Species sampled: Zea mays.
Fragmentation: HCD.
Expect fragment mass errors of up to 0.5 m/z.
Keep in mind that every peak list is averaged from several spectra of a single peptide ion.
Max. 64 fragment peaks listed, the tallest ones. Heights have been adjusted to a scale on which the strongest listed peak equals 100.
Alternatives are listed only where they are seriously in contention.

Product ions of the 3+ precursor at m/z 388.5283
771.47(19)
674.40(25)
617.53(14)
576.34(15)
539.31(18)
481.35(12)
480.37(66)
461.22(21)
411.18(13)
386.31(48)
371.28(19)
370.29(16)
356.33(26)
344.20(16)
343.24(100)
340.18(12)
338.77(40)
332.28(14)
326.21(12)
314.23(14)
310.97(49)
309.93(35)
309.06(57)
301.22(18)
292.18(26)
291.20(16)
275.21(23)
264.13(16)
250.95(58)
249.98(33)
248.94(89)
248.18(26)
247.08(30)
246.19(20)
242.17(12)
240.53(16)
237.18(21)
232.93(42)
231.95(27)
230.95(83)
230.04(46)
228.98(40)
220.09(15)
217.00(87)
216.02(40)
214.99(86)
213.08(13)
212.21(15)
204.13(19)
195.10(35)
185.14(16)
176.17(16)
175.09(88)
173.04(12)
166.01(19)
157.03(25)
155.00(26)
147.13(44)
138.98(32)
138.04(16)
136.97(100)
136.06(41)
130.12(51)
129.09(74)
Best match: TQYPGHHPAR 99%
Mods: none; Residues whose order the peaks leave open: T1-Q2
Assignments:
y3+	343.24
y1+	175.09
y4+	480.37
y5++	309.06
y7++	386.31
b2+	230.04
imm. Y	136.06
y6+	674.40
y1-H2O+	157.03
y2+	246.19
y7+	771.47
b7++	411.18
y4+ M+1	481.35
y3-NH3+	326.21